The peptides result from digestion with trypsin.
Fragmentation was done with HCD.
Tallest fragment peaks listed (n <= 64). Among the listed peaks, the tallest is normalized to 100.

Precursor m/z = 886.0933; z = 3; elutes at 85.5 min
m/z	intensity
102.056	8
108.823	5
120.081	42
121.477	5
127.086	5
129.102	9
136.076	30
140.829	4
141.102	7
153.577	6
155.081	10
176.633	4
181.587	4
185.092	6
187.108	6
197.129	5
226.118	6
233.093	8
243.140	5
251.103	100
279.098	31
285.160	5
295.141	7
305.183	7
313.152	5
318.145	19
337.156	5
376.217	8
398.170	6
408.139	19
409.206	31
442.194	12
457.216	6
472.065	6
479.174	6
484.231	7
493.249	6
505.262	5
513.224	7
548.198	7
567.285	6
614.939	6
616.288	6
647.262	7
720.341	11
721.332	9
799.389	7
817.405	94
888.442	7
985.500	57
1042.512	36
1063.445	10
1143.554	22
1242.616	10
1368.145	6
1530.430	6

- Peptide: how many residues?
  The peptide has 26 residues.

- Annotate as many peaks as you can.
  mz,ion
305.183,y3 +GTK
376.217,y4 +A
505.262,y5 +E
720.341,y7 +SQ
817.405,y8 +P
409.206,y8++
888.442,y9 +A
985.500,y10 +P
493.249,y10++
1042.512,y11 +G
1143.554,y12 +T
1242.616,y13 +V
279.098,b2 +N[Deamidated]Y
408.139,b3 +E
479.174,b4 +A
129.102,y1-H2O
616.288,y6-NH3
799.389,y8-H2O
548.198,b5-H2O
647.262,b6-H2O
1063.445,b10-H2O
251.103,a2
127.086,internal-GP-CO
155.081,internal-GP
185.092,internal-PS
187.108,internal-SV
226.118,internal-GPA
295.141,internal-PSQ-H2O
313.152,internal-PSQ
442.194,internal-PSQE
102.056,imm E
120.081,imm F
136.076,imm Y

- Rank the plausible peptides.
  N[Deamidated]YEASVDSLTFSVVTGPAPSQEAGTK (0.99)

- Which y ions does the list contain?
  y3, y4, y5, y7, y8, y9, y10, y11, y12 and y13.

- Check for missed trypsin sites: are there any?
  No, none.

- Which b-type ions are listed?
  b2, b3 and b4.

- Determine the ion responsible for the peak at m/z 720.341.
  The m/z 720.341 peak is y7, meaning the last 7 residues (SQEAGTK), charge 1+.